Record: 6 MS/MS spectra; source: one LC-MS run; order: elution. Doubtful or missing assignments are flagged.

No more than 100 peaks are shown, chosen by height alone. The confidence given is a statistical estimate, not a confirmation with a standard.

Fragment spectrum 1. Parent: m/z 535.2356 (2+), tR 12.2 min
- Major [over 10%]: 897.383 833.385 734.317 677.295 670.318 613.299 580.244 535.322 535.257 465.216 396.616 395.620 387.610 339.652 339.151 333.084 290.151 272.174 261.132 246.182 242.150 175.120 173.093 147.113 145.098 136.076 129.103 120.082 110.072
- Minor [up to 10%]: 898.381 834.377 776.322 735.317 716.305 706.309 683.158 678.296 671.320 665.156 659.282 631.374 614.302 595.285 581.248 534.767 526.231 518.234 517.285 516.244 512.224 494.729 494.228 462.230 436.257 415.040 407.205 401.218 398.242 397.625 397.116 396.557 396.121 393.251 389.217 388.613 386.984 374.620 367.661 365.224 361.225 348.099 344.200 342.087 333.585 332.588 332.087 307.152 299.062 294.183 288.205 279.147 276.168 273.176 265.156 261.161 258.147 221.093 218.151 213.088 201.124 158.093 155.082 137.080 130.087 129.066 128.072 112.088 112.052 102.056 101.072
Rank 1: TAYGPN[+0.9840]GM[+15.9949]NK
Reliability: almost certain, 99%
Fragment annotation:
* 147.113 = y1
* 465.216 = y4
* 580.244 = y5
* 677.295 = y6
* 339.151 = y6^2
* 734.317 = y7
* 367.661 = y7^2
* 897.383 = y8
* 173.093 = b2
* 129.103 = y1-18
* 130.087 = y1-17
* 401.218 = y4-64
* 516.244 = y5-64
* 613.299 = y6-64
* 307.152 = y6-64^2
* 670.318 = y7-64
* 833.385 = y8-64
* 155.082 = b2-18
* 145.098 = a2
* 526.231 = precursor-18^2
* 136.076 = Imm-Y
* 137.080 = Imm-Y iso1
* 339.652 = y6^2 iso1
* 581.248 = y5 iso1
* 614.302 = y6-64 iso1
* 671.320 = y7-64 iso1
* 678.296 = y6 iso1
* 735.317 = y7 iso1
* 898.381 = y8 iso1

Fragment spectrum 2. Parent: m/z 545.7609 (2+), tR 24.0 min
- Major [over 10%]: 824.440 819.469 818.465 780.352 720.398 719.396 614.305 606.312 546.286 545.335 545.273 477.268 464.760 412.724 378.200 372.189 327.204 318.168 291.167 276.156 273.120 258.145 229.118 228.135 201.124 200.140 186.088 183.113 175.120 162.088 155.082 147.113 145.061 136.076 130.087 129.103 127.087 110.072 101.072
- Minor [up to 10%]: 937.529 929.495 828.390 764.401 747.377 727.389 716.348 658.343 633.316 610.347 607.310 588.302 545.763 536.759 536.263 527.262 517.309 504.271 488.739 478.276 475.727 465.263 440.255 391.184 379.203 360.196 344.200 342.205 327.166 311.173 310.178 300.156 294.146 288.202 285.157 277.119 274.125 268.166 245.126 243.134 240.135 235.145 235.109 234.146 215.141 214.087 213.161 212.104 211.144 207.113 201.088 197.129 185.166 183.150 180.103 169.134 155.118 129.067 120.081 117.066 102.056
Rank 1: NPVM[+15.9949]ELN[+0.9840]EK
Reliability: highly likely, 90%
Fragment annotation:
* 147.113 = y1
* 276.156 = y2
* 391.184 = y3
* 504.271 = y4
* 633.316 = y5
* 780.352 = y6
* 488.739 = y8^2
* 212.104 = b2
* 311.173 = b3
* 129.103 = y1-18
* 130.087 = y1-17
* 258.145 = y2-18
* 716.348 = y6-64
* 294.146 = b3-17
* 545.763 = precursor^2
* 102.056 = Imm-E

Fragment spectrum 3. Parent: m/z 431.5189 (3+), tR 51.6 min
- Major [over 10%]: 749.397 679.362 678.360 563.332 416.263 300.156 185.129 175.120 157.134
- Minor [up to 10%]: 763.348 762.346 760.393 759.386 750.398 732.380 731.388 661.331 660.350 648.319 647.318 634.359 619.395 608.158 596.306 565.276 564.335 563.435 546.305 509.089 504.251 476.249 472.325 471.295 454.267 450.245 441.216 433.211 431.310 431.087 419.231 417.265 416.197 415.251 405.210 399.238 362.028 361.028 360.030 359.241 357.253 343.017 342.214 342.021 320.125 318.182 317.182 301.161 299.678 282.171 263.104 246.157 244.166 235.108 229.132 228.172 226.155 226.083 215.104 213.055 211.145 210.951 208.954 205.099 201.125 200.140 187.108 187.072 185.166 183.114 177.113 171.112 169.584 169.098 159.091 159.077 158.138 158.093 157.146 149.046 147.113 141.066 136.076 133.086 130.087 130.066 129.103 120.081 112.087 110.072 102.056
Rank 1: GEGPDVDVNLPK, carrying an iron(III) ion in place of three protons (+52.911 Da) at an undetermined site
Reliability: about even, 40%
Fragment annotation:
* 147.113 = y1
* 244.166 = y2
* 357.253 = y3
* 471.295 = y4
* 187.072 = b2
* 509.089 = b5
* 608.158 = b6
* 129.103 = y1-18
* 130.087 = y1-17
* 226.155 = y2-18
* 454.267 = y4-17
* 226.083 = b3-18
* 159.077 = a2
* 102.056 = Imm-E

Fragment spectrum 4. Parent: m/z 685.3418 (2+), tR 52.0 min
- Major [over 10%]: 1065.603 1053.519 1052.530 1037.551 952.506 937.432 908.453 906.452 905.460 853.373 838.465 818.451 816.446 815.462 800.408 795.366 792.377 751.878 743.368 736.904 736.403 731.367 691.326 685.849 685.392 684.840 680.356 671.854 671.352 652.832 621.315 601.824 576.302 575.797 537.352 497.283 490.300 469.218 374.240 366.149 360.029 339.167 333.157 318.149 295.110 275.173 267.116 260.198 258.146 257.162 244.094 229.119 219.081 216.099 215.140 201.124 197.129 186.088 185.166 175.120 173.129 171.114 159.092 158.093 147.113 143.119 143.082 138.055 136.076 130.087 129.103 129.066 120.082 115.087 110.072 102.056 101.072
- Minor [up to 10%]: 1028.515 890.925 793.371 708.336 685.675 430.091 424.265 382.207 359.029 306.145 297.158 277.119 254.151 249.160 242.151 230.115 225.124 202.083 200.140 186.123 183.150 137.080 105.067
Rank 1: VAM[+15.9949]FLTDSN[+0.9840]NIK
Reliability: highly likely, 90%
Close rivals: VAM[+15.9949]FLTDSNN[+0.9840]IK (less likely, 5%)
The doubt is over which residue is modified.
Fragment annotation (top candidate):
* 147.113 = y1
* 260.198 = y2
* 374.240 = y3
* 576.302 = y5
* 691.326 = y6
* 792.377 = y7
* 905.460 = y8
* 1052.530 = y9
* 171.114 = b2
* 318.149 = b3
* 129.103 = y1-18
* 130.087 = y1-17
* 254.151 = b3-64
* 143.119 = a2
* 366.149 = int(AM[+15.9949]F)
* 120.082 = Imm-F

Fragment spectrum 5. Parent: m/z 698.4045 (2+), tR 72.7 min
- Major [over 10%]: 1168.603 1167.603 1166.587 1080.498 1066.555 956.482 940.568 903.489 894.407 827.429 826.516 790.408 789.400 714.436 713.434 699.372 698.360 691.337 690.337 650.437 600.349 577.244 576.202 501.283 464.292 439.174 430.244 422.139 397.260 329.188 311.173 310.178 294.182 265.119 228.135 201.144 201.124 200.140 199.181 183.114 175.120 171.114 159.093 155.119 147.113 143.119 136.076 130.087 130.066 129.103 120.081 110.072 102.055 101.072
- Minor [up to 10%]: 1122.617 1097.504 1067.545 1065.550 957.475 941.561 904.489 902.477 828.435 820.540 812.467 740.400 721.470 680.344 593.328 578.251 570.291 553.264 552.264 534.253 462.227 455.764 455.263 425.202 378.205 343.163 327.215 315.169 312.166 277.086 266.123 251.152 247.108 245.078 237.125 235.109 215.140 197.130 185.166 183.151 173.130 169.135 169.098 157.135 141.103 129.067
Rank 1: LGN[+0.9840]GINIIVATPGR
Reliability: almost certain, 98%
Fragment annotation:
* 175.120 = y1
* 430.244 = y4
* 501.283 = y5
* 600.349 = y6
* 713.434 = y7
* 826.516 = y8
* 940.568 = y9
* 171.114 = b2
* 343.163 = b4
* 570.291 = b6
* 312.166 = y3-17
* 143.119 = a2
* 315.169 = a4
* 714.436 = y7 iso1

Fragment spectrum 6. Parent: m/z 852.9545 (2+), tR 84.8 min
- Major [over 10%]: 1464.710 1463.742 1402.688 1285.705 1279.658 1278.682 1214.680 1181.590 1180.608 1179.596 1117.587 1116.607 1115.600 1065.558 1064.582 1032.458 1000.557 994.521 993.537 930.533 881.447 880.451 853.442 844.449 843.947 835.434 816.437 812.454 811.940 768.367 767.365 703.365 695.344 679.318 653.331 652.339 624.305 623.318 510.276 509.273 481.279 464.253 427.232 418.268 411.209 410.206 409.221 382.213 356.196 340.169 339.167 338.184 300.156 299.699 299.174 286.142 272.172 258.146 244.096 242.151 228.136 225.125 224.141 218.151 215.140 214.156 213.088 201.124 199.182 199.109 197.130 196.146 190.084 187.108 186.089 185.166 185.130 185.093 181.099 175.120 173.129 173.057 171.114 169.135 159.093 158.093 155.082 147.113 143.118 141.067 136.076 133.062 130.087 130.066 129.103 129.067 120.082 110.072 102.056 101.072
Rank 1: QLNAVDALIDSM[+15.9949]SLAK
Reliability: almost certain, 99%
Fragment annotation:
* 147.113 = y1
* 218.151 = y2
* 418.268 = y4
* 652.339 = y6
* 767.365 = y7
* 880.451 = y8
* 993.537 = y9
* 1064.582 = y10
* 1179.596 = y11
* 1278.682 = y12
* 1463.742 = y14
* 242.151 = b2
* 356.196 = b3
* 427.232 = b4
* 129.103 = y1-18
* 130.087 = y1-17
* 201.124 = y2-17
* 703.365 = y7-64
* 1115.600 = y11-64
* 1285.705 = y13-64
* 224.141 = b2-18
* 225.125 = b2-17
* 338.184 = b3-18
* 339.167 = b3-17
* 409.221 = b4-18
* 410.206 = b4-17
* 509.273 = b5-17
* 623.318 = b6-18
* 624.305 = b6-17
* 695.344 = b7-17
* 101.072 = a1
* 214.156 = a2
* 843.947 = precursor-18^2
* 143.118 = int(AV-28)
* 158.093 = int(NA-28)
* 171.114 = int(AV)
* 185.130 = int(AL)
* 186.089 = int(NA)
* 228.136 = int(LN)
* 286.142 = int(AVD)
* 299.174 = int(LNA)
* 300.156 = int(DAL)
* 340.169 = b3-17 iso1
* 411.209 = b4-17 iso1
* 510.276 = b5-17 iso1
* 768.367 = y7 iso1
* 844.449 = precursor-18^2 iso1
* 881.447 = y8 iso1
* 1116.607 = y11-64 iso1
* 1180.608 = y11 iso1

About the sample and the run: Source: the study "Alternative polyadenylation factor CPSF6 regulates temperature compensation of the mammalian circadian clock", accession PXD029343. Material from Homo sapiens was analysed. Digest: trypsin. The peptide ions were fragmented by HCD; the mass spectrometer was Q Exactive HF.